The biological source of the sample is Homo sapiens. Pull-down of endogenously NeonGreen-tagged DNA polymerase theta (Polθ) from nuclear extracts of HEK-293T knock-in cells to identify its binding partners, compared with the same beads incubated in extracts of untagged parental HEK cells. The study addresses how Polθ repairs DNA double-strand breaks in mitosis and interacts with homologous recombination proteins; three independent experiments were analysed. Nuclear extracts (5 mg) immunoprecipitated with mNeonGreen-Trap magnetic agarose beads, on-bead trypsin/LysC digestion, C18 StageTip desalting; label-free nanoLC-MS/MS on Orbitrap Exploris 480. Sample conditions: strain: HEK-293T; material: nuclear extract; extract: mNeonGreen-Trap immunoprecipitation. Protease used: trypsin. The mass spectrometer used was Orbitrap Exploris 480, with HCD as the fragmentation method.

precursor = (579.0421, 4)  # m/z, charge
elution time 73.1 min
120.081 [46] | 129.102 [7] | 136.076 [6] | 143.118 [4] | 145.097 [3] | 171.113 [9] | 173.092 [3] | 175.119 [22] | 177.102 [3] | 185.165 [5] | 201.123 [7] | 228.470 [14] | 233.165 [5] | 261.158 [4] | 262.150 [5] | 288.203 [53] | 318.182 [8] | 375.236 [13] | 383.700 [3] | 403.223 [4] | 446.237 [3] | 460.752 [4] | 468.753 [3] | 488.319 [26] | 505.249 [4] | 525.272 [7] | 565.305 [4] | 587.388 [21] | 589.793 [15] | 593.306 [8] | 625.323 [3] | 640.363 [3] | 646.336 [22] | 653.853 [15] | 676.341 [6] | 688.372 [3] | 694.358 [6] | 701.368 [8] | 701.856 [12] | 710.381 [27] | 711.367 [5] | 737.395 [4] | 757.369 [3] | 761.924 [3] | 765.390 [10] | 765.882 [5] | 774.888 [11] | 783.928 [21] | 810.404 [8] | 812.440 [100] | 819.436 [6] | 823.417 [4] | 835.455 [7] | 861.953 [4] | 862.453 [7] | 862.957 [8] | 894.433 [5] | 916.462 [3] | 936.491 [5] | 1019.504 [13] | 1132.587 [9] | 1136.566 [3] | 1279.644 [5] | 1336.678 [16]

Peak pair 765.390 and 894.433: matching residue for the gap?
The gap equals 129.043 and corresponds to glutamate (E), which has a residue mass of 129.043.

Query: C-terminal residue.
It is arginine (R).

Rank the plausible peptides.
SRTTFTAEQLEELERAFER (prob. 0.99)

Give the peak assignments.
F immonium 120.081, y1 175.119, y10(2+) 646.336, y9(2+) 589.793, y11-17(2+) 701.856, y12(2+) 774.888, b7 765.390, b5 593.306, y13(2+) 810.404, y8(2+) 525.272, b6-18 676.341, b6 694.358, y12-18(2+) 765.882, b8 894.433, y7(2+) 460.752, a7 737.395, b4 446.237